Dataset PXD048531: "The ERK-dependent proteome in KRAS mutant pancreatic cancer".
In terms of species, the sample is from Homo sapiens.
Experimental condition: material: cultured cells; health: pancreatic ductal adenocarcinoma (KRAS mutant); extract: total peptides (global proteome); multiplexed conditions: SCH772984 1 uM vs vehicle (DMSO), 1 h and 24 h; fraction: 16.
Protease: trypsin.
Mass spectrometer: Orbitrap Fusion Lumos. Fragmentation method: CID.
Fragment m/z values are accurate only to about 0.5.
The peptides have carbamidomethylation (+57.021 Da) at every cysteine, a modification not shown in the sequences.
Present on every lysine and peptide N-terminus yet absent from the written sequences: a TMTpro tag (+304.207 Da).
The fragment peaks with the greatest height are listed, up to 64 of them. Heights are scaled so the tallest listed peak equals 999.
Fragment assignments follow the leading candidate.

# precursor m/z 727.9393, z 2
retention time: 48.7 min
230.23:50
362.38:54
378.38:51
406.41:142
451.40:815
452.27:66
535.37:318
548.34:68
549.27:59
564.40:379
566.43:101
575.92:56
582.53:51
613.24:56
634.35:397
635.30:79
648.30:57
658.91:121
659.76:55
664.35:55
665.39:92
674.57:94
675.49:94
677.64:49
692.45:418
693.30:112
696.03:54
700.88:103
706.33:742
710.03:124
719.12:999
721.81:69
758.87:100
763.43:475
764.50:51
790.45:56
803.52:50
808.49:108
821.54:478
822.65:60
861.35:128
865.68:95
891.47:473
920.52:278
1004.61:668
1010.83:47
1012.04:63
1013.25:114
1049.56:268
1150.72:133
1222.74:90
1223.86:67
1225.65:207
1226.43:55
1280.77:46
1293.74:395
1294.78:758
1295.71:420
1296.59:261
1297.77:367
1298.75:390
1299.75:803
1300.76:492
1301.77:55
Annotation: 451.40 = y1, 564.40 = y2, 692.45 = y3, 821.54 = y4, 920.52 = y5, 1049.56 = y6, 406.41 = b1, 535.37 = b2, 634.35 = b3, 763.43 = b4, 891.47 = b5, 1004.61 = b6, 803.52 = y4-H2O, 378.38 = a1, 719.12 = precursor-H2O²⁺, 452.27 = y1+i, 635.30 = b3+i, 693.30 = y3+i, 764.50 = b4+i, 822.65 = y4+i
Assignment: TEVEQLK
Posterior probability: 99%
Modifications: only the fixed ones
Formula: C52[13C]14H113N11[15N]4O20
Theoretical neutral mass: 1453.8637 Da
Mass error: +0.2 ppm
Bond coverage: 6 of 6
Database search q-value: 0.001